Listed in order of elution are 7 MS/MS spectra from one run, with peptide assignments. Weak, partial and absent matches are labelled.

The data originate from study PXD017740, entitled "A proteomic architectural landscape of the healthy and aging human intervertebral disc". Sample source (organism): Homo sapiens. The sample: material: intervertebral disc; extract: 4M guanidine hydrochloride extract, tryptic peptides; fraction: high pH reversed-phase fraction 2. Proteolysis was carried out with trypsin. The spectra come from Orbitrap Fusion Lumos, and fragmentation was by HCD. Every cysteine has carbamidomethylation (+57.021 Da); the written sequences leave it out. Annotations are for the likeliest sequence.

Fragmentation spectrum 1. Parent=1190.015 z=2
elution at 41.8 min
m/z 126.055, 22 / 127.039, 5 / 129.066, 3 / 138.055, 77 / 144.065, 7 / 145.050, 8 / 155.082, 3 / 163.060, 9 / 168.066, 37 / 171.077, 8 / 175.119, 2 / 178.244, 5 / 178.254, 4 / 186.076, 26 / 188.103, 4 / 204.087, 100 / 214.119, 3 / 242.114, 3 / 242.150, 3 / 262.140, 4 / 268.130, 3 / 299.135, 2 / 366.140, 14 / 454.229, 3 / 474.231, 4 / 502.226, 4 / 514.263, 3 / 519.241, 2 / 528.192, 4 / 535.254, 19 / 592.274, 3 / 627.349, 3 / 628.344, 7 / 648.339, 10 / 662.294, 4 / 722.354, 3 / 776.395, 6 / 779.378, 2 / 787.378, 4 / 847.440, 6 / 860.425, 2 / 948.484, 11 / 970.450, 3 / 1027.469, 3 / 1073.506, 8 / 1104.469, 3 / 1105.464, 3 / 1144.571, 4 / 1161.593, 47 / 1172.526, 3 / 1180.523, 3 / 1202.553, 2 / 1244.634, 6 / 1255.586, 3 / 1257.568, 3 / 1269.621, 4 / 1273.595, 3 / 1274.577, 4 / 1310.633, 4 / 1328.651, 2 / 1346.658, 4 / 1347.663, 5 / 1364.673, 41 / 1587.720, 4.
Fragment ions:
138.055  HexNAc fragment
144.065  HexNAc fragment
168.066  HexNAc-2H2O
186.076  HexNAc-H2O
204.087  HexNAc
214.119  b2
242.150  internal QI
262.140  y2
366.140  HexHexNAc
514.263  b5
528.192  Hex2HexNAc
535.254  y4
627.349  b6
648.339  y5
776.395  y6
787.378  b7
847.440  y7
948.484  y8
1027.469  Y5++
1161.593  Y0
1364.673  Y1
Suggested sequence: N[Glycan:HexNAc2Hex5]VTAQICIDK at M+1 - probable, 90%

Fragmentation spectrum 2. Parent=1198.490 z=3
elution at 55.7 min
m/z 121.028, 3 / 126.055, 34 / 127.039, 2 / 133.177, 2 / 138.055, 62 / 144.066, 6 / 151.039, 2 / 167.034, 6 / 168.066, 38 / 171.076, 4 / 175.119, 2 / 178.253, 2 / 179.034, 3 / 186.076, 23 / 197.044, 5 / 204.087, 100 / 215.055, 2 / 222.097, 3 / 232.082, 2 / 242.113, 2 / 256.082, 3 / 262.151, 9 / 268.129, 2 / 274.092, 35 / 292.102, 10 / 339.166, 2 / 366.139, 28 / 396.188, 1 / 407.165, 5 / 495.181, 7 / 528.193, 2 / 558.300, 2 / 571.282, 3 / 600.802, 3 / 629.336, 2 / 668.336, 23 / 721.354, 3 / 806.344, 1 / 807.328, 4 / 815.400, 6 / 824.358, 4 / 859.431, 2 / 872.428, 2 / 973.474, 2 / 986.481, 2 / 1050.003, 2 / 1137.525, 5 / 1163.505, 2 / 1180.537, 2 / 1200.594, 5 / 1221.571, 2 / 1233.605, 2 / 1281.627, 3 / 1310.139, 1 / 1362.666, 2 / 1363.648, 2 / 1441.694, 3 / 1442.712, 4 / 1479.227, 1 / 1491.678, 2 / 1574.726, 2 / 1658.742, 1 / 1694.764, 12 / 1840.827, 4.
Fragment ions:
138.055  HexNAc fragment
144.066  HexNAc fragment
168.066  HexNAc-2H2O
175.119  y1
186.076  HexNAc-H2O
204.087  HexNAc
262.151  y2
274.092  NeuAc-H2O
292.102  NeuAc
366.139  HexHexNAc
528.193  Hex2HexNAc
571.282  y5
668.336  y6
806.344  b7-H2O
807.328  b7-NH3
815.400  y7
824.358  b7
872.428  y8
973.474  y9
1491.678  Y0
1694.764  Y1
1840.827  Y1+Fuc
Suggested sequence: FEN[Glycan:HexNAc5Hex4Fuc1NeuAc1]QTGFPPPDSR at M+1 - probable, 90%

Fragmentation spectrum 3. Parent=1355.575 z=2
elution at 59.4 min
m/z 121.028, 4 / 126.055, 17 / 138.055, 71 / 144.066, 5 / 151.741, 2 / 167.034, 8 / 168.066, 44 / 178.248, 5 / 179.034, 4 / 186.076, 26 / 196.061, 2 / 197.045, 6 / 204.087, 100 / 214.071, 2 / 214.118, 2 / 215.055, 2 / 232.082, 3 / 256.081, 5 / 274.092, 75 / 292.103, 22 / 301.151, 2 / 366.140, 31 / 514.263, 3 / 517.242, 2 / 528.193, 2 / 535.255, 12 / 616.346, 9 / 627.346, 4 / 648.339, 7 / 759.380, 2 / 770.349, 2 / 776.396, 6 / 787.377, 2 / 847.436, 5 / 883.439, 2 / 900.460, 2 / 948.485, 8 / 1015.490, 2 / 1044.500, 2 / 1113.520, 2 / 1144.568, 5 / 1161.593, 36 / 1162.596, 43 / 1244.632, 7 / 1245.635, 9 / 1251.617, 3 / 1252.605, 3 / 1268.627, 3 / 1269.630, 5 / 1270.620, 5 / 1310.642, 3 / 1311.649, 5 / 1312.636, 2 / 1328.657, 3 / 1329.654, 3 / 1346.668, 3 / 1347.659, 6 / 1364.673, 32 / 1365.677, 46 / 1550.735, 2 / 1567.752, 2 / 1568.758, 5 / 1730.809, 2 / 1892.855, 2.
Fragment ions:
138.055  HexNAc fragment
144.066  HexNAc fragment
168.066  HexNAc-2H2O
186.076  HexNAc-H2O
204.087  HexNAc
214.118  b2
274.092  NeuAc-H2O
292.103  NeuAc
301.151  internal TAQ
366.140  HexHexNAc
514.263  b5
517.242  y4-H2O
528.193  Hex2HexNAc
535.255  y4
627.346  b6
648.339  y5
759.380  a7
770.349  b7-NH3
776.396  y6
787.377  b7
847.436  y7
883.439  b8-NH3
900.460  b8
948.485  y8
1015.490  b9
1161.593  Y0
1162.596  Y0 isotope
1364.673  Y1
1365.677  Y1 isotope
1567.752  Y2
1568.758  Y2 isotope
Suggested sequence: N[Glycan:HexNAc3Hex4NeuAc1]VTAQICIDK - probable, 90%

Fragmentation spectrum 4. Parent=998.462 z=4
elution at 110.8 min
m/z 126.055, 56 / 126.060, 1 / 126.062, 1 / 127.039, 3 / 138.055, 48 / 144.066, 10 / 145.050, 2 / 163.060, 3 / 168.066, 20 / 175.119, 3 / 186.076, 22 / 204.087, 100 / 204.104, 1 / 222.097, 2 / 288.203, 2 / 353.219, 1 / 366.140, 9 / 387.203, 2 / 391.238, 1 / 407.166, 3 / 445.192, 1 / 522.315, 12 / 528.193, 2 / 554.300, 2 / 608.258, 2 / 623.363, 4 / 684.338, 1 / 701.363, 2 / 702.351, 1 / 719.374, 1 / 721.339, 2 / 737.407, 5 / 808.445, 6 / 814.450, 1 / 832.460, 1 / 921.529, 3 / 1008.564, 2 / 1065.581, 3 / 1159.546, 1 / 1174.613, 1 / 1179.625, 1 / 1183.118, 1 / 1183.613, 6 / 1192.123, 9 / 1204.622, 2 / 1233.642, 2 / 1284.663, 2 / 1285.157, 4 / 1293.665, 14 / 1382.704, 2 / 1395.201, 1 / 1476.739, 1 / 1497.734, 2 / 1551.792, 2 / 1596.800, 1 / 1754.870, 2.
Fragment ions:
138.055  HexNAc fragment
144.066  HexNAc fragment
168.066  HexNAc-2H2O
175.119  y1
186.076  HexNAc-H2O
204.087  HexNAc
288.203  y2
353.219  b4-H2O
366.140  HexHexNAc
522.315  y4
528.193  Hex2HexNAc
623.363  y5
701.363  b7-H2O
702.351  b7-NH3
719.374  b7
737.407  y6
808.445  y7
814.450  b8-H2O
832.460  b8
921.529  y8
1008.564  y9
1065.581  y10
1179.625  y11
1192.123  Y0++
1204.622  b12
1293.665  Y1++
1395.201  Y2++
1551.792  y15
Suggested sequence: LGLSFNSISAVDNGSLANTPHLR with an N-glycan of about 1607 Da, composition not settled, taking the precursor as the M+1 isotope peak - probable, 90%

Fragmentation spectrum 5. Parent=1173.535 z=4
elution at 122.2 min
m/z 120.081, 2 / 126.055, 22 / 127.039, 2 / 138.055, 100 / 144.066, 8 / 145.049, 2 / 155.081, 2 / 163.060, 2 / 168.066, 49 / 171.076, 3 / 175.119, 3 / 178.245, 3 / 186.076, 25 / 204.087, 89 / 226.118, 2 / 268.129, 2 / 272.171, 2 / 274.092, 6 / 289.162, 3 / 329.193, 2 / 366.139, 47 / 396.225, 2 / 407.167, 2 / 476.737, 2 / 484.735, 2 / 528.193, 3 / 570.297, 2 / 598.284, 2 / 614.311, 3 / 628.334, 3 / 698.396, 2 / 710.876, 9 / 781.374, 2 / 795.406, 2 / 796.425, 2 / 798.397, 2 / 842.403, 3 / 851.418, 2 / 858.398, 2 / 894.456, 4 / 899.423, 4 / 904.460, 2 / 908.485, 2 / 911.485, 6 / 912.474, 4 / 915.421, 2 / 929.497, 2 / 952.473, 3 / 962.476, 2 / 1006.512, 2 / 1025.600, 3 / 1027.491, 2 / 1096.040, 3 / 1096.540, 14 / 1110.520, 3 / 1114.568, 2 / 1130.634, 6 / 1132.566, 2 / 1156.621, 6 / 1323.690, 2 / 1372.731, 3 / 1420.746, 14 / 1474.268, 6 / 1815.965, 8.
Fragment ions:
138.055  HexNAc fragment
144.066  HexNAc fragment
168.066  HexNAc-2H2O
186.076  HexNAc-H2O
204.087  HexNAc
226.118  internal PQ
366.139  HexHexNAc
396.225  internal IPQG
528.193  Hex2HexNAc
628.334  b6
710.876  y13++
796.425  y7
798.397  b8-H2O
908.485  y17++
911.485  b9-H2O
912.474  b9-NH3
929.497  b9
1156.621  b22++
1323.690  y12
1372.731  Y0++
1420.746  y13
1474.268  Y1++
1815.965  y17
Suggested sequence: IADTNITSIPQGLPPSLTELHLDGNK carrying about 1947 Da of N-glycan of unsettled composition - probable, 90%

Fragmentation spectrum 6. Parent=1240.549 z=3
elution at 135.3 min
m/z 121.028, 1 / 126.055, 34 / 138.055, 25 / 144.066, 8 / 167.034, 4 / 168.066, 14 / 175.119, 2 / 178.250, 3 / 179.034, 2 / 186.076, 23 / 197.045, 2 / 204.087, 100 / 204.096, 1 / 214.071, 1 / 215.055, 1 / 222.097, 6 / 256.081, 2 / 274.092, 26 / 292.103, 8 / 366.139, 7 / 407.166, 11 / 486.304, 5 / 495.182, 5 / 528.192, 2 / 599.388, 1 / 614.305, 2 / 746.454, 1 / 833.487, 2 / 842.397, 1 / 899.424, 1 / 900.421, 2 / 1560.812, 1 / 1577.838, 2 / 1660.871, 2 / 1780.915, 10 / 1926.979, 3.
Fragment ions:
138.055  HexNAc fragment
144.066  HexNAc fragment
168.066  HexNAc-2H2O
175.119  y1
186.076  HexNAc-H2O
204.087  HexNAc
274.092  NeuAc-H2O
292.103  NeuAc
366.139  HexHexNAc
486.304  y4
528.192  Hex2HexNAc
599.388  y5
746.454  y6
833.487  y7
1577.838  Y0
1780.915  Y1
1926.979  Y1+Fuc
Suggested sequence: MIEN[Glycan:HexNAc6Hex3Fuc1NeuAc1]GSLSFLPTLR - probable, 90%

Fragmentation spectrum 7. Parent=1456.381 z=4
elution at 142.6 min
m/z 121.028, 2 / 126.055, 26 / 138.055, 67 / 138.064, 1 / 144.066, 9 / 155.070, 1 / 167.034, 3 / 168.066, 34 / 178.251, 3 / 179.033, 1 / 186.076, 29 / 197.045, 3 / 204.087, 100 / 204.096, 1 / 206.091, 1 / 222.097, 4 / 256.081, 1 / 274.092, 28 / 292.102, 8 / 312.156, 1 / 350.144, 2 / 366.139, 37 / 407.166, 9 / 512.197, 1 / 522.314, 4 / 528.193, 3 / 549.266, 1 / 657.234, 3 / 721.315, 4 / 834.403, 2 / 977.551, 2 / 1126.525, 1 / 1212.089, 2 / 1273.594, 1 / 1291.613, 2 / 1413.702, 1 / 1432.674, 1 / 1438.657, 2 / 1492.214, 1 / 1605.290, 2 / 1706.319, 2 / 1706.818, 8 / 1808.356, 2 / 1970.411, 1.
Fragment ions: none made
Suggested sequence: no confident match